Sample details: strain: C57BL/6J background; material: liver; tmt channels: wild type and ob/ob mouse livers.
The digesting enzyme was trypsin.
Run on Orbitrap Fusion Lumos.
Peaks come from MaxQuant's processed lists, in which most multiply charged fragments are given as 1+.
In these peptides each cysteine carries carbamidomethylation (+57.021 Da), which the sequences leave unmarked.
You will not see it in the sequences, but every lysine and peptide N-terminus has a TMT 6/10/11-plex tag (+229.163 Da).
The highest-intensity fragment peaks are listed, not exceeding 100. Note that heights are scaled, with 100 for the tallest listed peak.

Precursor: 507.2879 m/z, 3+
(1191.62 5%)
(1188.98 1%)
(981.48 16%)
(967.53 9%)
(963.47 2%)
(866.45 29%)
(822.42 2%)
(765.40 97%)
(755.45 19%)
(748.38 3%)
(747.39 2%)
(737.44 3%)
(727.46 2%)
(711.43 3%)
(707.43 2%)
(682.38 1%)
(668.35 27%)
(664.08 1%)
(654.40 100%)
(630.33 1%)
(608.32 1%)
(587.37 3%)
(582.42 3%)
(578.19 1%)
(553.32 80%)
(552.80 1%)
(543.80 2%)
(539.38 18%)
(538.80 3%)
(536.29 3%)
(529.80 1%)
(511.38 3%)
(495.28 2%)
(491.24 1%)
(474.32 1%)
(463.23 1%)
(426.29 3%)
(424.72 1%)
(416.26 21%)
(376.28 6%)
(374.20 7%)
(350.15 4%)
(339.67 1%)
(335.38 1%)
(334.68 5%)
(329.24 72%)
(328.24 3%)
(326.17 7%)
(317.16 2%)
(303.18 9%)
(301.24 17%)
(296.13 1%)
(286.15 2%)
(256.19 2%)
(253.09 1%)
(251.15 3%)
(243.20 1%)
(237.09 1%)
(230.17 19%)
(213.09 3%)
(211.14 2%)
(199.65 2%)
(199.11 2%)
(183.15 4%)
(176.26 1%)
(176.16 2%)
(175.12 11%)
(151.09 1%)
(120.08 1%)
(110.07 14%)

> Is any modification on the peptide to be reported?
No, none.

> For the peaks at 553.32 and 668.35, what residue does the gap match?
Spacing 115.03 -> aspartate (D), residue mass 115.03.

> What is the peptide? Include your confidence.
VPIDTPDHLQR (0.99)

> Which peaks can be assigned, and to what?
mz,ion
110.07,Imm-H
175.12,y1
183.15,internal PI-CO
199.11,internal TP
211.14,internal PI
213.09,internal PD
230.17,intact tag
251.15,internal HL
253.09,internal DH
286.15,y2-NH3
301.24,a1
303.18,y2
326.17,internal PID
329.24,b1
334.68,y5^2
350.15,internal PDH
374.20,y6-H2O^2
416.26,y3
424.72,y7-H2O^2
426.29,b2
463.23,internal PDHL
491.24,y8^2
511.38,a3
536.29,y4-NH3
539.38,b3
543.80,b8-H2O^2
552.80,b8^2
553.32,y4
654.40,b4
668.35,y5
727.46,a5
737.44,b5-H2O
747.39,y6-H2O
748.38,y6-NH3
755.45,b5
765.40,y6
866.45,y7
963.47,y8-H2O
967.53,b7
981.48,y8
1191.62,y10

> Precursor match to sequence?
The calculated value is m/z 507.2859, and the resulting error is +4.0 ppm.

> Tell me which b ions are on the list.
b1, b2, b3, b4, b5, b7 and b8.

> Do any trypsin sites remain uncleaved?
Zero.

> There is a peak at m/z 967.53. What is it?
m/z 967.53 represents b7, namely the first 7 residues (VPIDTPD), charge 1+.